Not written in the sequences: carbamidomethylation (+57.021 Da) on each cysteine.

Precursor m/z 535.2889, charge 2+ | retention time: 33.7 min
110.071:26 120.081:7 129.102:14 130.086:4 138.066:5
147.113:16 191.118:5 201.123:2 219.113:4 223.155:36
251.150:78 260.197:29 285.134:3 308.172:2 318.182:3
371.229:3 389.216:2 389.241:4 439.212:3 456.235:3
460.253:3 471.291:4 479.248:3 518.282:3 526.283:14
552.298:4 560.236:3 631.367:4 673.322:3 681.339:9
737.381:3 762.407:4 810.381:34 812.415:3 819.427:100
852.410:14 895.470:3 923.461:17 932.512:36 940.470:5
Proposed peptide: HLGMLEELK 0.99
Mods: none
Calculated monoisotopic mass: 1068.5638 Da
Mass error: -0.5 ppm
Measured neutral mass: 1068.563 Da
Fragment assignments:
immonium H: 110.071
y1-H2O+: 129.102
y1-NH3+: 130.086
y1+: 147.113
a2+: 223.155
b2+: 251.150
y2+: 260.197
b3+: 308.172
y3-H2O+: 371.229
y3+: 389.241
b4+: 439.212
y4+: 518.282
precursor-H2O++: 526.283
b5+: 552.298
y5+: 631.367
b6+: 681.339
y6+: 762.407
b7+: 810.381
y7+: 819.427
a8+: 895.470
b8+: 923.461
y8+: 932.512

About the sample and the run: Experimental condition: run type: standard. Fragmentation mode: HCD. Source: synthetic peptides.